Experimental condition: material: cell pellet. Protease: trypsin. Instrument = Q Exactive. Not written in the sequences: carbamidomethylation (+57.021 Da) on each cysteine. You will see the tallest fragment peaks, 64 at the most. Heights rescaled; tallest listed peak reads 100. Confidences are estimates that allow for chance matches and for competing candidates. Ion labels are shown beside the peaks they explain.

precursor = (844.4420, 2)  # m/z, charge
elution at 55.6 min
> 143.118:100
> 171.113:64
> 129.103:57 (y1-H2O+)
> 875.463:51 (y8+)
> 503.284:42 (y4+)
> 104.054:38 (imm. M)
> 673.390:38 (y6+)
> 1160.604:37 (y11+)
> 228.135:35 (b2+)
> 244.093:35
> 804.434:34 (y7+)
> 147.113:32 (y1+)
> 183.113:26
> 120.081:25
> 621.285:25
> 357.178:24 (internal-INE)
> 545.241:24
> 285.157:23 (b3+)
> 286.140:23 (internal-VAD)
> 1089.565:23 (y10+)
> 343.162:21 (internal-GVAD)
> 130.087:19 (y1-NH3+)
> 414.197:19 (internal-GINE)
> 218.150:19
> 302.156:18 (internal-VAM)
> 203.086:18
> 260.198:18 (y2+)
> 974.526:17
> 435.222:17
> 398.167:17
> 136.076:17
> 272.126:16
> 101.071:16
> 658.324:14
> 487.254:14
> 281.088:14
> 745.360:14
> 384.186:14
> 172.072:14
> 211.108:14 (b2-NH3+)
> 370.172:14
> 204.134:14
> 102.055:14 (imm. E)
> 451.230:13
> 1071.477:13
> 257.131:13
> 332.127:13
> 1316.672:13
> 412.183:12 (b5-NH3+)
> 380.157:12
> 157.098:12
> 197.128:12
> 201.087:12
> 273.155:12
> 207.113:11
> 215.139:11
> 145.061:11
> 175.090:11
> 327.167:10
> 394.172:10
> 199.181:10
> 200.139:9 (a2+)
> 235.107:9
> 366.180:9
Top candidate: LNGSGVADVAMGINEIK
Confidence: firm, 99%
PTMs: none
Calculated monoisotopic mass: 1686.8611 Da
Explained intensity: 44%
Cleavages seen: 10 of 16